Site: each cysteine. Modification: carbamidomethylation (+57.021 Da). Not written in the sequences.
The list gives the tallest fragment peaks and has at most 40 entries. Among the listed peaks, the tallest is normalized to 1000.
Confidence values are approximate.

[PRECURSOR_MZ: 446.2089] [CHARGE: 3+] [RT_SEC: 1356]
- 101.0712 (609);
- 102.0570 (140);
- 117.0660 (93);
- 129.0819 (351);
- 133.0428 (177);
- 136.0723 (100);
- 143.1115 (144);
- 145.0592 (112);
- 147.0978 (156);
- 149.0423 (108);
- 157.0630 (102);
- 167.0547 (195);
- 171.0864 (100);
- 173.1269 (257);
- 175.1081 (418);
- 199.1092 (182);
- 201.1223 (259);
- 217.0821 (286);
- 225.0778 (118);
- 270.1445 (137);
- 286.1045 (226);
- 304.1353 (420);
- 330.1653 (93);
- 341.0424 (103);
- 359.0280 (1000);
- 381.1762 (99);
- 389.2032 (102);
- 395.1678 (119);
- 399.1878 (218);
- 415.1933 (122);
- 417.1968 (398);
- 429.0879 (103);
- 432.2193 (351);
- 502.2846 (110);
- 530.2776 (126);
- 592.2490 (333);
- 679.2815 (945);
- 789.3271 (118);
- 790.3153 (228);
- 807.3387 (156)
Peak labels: [(101.0712, "imm Q"), (133.0428, "imm C(cam)"), (173.1269, "a2"), (201.1223, "b2"), (217.0821, "int. SE"), (270.1445, "b3-H2O"), (330.1653, "int. SEI"), (389.2032, "a4"), (395.1678, "y6-H2O²⁺"), (399.1878, "b4-H2O"), (415.1933, "y3-NH3"), (417.1968, "b4"), (432.2193, "y3"), (502.2846, "a5"), (530.2776, "b5"), (592.2490, "y4"), (679.2815, "y5"), (789.3271, "y6-H2O"), (790.3153, "y6-NH3"), (807.3387, "y6")]
Possible identities: {"LSSEIQSCQER": "99%"}
Modified residues: only the fixed ones
Formula: C52H89N17O22S
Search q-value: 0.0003
Residues whose order the peaks leave open: L1-S2, S3-E4, Q9-R11

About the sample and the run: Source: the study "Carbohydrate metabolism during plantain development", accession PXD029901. Organism: Musa AAB Group. Sample conditions: material: fruit pulp; extract: phenol extraction, ammonium acetate precipitation, tryptic digest. Protein cleavage by trypsin. Instrument: Q Exactive.